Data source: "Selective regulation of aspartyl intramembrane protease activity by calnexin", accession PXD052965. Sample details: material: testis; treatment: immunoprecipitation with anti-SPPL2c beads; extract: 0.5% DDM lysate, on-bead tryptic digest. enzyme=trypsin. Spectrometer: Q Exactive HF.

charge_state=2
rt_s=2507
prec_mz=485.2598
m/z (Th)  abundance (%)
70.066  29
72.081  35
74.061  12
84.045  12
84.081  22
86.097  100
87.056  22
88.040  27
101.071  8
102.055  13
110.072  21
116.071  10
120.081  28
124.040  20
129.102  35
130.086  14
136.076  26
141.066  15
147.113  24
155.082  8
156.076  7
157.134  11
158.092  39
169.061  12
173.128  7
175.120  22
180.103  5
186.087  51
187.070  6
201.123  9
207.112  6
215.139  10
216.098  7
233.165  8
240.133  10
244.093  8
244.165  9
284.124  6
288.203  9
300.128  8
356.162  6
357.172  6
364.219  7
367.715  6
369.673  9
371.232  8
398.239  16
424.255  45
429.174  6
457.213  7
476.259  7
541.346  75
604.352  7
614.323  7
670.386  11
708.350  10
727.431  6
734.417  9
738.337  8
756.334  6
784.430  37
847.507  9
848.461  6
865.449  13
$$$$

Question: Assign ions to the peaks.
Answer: 70.066 = immonium P, 72.081 = immonium V, 84.045 = immonium E-H2O, 86.097 = immonium L/I, 87.056 = a1, 102.055 = immonium E, 155.082 = int. PG, 158.092 = a2, 169.061 = b2-NH3, 175.120 = y1, 186.087 = b2, 216.098 = int. NE-CO, 244.093 = int. NE, 284.124 = int. EPG, 288.203 = y2, 300.128 = b3, 429.174 = b4, 476.259 = prec-H2O++, 541.346 = y5, 670.386 = y6, 784.430 = y7

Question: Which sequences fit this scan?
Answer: NANEPGVLR (0.99)

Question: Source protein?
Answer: Calmegin (Clgn, P52194), residues 452 to 460.

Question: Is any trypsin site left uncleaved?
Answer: No missed sites.

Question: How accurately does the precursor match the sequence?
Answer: From the calculated m/z, 485.2592, an error of +1.1 ppm follows.

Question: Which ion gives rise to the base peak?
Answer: m/z 86.097, ion immonium L/I, the immonium ion of leucine or isoleucine.